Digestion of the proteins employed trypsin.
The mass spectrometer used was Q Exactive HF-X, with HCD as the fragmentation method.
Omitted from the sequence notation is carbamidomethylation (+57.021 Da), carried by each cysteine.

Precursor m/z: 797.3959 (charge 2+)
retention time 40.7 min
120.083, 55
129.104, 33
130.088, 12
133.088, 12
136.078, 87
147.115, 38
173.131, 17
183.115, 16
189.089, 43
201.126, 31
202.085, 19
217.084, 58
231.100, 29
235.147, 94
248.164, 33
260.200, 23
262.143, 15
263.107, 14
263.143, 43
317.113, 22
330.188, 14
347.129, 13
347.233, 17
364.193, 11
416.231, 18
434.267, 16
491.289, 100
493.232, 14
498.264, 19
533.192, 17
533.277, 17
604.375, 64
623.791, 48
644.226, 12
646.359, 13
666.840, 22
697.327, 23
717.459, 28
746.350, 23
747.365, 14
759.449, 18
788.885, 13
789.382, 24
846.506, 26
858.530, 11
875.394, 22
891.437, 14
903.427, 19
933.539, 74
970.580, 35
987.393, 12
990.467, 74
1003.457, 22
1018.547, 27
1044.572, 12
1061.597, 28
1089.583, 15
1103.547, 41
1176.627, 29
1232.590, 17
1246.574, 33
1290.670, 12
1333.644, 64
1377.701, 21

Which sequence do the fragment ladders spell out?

Converting the precursor at m/z 797.3959 (2+) to neutral mass gives 1592.777 Da.

y ladder as read from the C-terminus, with water plus a proton (19.018) as the base:
y1 147.115: +128.097 = K
y2 248.164: +101.049 = T
y3 347.233: +99.069 = V
y4 434.267: +87.034 = S
y5 491.289: +57.022 = G
y6 604.375: +113.086 = L/I
y7 717.459: +113.084 = L/I
y8 846.506: +129.047 = E
y9 933.539: +87.033 = S
y10 1061.597: +128.058 = Q
y11 1176.627: +115.030 = D
y12 1290.670: +114.043 = N
y13 1377.701: +87.031 = S
Beyond the last y ion, up to the whole peptide (MH+): 216.08 = a gap, perhaps D + T, or E + S

b series, N-terminal end first, starting from the mass of a proton (1.007):
b2 217.084: +216.077 = a gap, perhaps D + T, or E + S
b 533.192: +316.108 = a gap of unknown composition

So far the sequence reads {216.077}SNDQSELLGSVTK, with masses in place of the unread parts. Read L as L or I.

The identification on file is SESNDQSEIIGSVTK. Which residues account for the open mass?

- SE: calculated 216.075, observed 216.077
Its calculated mass is 1592.753 Da, and the precursor gives 1592.777.

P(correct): 0.99
Marked peaks: 147.12 is y1; 248.16 is y2; 347.23 is y3; 434.27 is y4; 491.29 is y5; 604.38 is y6; 717.46 is y7; 846.51 is y8; 933.54 is y9; 1061.60 is y10; 1176.63 is y11; 1290.67 is y12; 1377.70 is y13; 217.08 is b2; 533.19 is b5; 129.10 is y1-18; 130.09 is y1-17; 1044.57 is y10-17; 644.23 is b6-17; 189.09 is a2; 788.89 is precursor-17^2; 317.11 is internal SND; 789.38 is precursor-17^2+i
Likely also present: FDENACVIIRDDK (2+, m/z 797.89): 262.14 is y2; 263.11 is b2; 533.28 is y4; 646.36 is y5; 759.45 is y6; 1018.55 is y8; 1089.58 is y9; 1333.64 is b11